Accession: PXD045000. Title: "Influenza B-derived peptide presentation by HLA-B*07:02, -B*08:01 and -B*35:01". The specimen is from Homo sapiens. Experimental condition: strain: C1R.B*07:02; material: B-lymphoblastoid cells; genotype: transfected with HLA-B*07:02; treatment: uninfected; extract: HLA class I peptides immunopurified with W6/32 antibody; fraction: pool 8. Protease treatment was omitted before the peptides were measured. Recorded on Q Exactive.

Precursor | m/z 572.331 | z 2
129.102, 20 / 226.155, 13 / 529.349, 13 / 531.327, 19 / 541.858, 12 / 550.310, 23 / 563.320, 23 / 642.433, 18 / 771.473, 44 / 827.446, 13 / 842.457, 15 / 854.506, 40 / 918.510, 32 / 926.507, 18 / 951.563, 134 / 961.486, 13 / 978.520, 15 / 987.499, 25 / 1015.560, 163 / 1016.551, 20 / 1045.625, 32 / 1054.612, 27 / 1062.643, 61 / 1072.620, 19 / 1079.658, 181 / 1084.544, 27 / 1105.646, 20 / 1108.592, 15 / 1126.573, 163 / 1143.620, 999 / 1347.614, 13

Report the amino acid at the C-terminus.
A (alanine).

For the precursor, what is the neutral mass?
The expression (m/z − 1.00728) × 2 evaluates to 1142.647 Da.

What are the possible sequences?
KPM[Oxidation]EIARIVA
Confidence: secure
Other contenders: -

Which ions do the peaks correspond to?
b2+ 226.16
y5+ 529.35
p-H2O++ 563.32
y6+ 642.43
y7+ 771.47
b7+ 842.46
y8-CH4SO+ 854.51
y8+ 918.51
y9-CH4SO+ 951.56
y9+ 1015.56
b9+ 1054.61